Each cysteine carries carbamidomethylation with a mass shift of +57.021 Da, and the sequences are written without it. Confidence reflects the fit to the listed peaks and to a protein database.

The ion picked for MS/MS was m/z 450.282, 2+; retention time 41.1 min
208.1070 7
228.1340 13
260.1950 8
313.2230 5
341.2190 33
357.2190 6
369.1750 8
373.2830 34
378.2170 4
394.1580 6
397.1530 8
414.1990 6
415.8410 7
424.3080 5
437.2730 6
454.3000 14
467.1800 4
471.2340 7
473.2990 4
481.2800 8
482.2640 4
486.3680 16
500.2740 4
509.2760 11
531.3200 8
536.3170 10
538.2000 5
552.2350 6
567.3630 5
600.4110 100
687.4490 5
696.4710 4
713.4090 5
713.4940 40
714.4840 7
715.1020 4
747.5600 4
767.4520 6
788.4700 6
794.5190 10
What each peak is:
int. LN 228.1340
y2 260.1950
int. LNI 341.2190
y3 373.2830
b4 414.1990
y4 486.3680
b5-H2O 509.2760
y5 600.4110
y6-NH3 696.4710
y6 713.4940
Peptide candidates:
1) DALNILIK [99%]
Calculated monoisotopic mass: 898.5488 Da
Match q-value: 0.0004
Measured neutral mass: 898.549 Da

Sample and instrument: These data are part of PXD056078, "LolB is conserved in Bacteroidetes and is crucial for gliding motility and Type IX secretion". The biological source of the sample is Flavobacterium johnsoniae. Digestion enzyme: trypsin. Run on timsTOF Pro.